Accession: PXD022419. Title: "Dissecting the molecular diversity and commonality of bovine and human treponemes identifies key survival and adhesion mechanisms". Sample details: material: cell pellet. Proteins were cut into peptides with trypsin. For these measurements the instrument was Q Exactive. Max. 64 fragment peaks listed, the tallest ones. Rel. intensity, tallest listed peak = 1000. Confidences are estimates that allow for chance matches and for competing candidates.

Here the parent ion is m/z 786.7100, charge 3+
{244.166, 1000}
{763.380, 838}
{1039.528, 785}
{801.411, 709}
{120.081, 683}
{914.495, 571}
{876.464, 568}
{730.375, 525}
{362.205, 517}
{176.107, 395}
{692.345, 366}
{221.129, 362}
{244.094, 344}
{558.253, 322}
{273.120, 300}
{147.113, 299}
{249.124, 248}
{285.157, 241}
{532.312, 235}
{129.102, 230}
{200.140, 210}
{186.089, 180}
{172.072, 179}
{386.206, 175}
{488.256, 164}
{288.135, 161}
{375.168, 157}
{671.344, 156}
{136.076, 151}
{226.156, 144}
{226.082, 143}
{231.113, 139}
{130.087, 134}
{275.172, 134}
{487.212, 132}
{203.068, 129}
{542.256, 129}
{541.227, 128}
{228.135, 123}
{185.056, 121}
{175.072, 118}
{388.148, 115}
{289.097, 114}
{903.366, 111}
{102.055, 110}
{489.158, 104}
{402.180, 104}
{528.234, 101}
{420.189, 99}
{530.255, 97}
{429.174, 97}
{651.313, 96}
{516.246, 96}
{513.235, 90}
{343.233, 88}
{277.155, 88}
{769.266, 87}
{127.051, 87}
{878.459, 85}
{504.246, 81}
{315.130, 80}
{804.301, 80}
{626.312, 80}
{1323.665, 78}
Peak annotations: 147.11 y1 +K | 244.17 y2 +P | 343.23 y3 +V | 730.38 y7 | 801.41 y8 +A | 914.50 y9 +I | 203.07 b2 +DS | 489.16 b5 +GND | 804.30 b8 +ESV | 903.37 b9 +V | 129.10 y1-18 | 130.09 y1-17 | 226.16 y2-18 | 185.06 b2-18 | 175.07 a2 | 285.16 int VAN | 315.13 int ANE | 388.15 int GSEN | 429.17 int ANEN | 102.06 immonium E
Proposed peptide: DSGNDESVVANENIIAGSENVPK (good)
Calculated monoisotopic mass: 2357.0983 Da
Mass error: +4.2 ppm
Matched intensity: 34%
Bonds covered: 10 of 22
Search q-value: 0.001
Order taken from the database: D1-S2, G3-D5, E6-V8, A10-I14, G17-N20